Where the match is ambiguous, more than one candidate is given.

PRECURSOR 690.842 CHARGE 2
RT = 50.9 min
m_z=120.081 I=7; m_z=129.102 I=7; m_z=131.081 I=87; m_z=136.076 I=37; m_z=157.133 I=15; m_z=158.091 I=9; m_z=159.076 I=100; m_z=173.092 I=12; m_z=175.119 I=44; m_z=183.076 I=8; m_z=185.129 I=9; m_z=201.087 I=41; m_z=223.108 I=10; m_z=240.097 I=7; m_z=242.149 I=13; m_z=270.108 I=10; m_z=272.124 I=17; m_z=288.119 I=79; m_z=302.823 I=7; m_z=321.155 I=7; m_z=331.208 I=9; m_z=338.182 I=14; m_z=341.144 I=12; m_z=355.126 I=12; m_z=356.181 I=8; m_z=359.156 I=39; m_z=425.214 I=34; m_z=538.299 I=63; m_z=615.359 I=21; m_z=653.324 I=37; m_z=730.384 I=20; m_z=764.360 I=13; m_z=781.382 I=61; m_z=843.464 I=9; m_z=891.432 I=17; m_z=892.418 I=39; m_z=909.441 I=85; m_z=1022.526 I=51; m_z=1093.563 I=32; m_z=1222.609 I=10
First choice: SAEALQQDLSYR (0.99)
Molecular formula: C58H93N17O22; Calculated monoisotopic mass: 1379.6681 Da; Intensity explained: 89%; Bond coverage: 10 of 11; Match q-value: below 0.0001; Organism: Proteus mirabilis; Precursor neutral mass: 1379.669 Da
Annotation: {"a2": 131.081, "imm(Y)": 136.076, "int. AL-CO": 157.133, "y1-NH3": 158.091, "b2": 159.076, "int. AE-CO": 173.092, "y1": 175.119, "int. AE-H2O": 183.076, "int. AL": 185.129, "int. AE": 201.087, "int. LQ": 242.149, "b3-H2O": 270.108, "int. AEA": 272.124, "b3": 288.119, "y2-NH3": 321.155, "y2": 338.182, "b4-H2O": 341.144, "b4": 359.156, "y3": 425.214, "y4": 538.299, "y5": 653.324, "y6-NH3": 764.360, "y6": 781.382, "y7-H2O": 891.432, "y7-NH3": 892.418, "y7": 909.441, "y8": 1022.526, "y9": 1093.563, "y10": 1222.609}
Likely interfering peptide: DGSYNIDQGVGVR, 2+, precursor 690.33. Ions: y3 331.208, y6 615.359, y7 730.384, y8 843.464

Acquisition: Species listed for the study: Candida albicans and Proteus mirabilis HI4320. Sample conditions: strain: HI4320; medium: KBM cell culture medium; treatment: none (unconditioned medium); time: 5 h. enzyme=trypsin. The mass spectrometer was Q Exactive HF.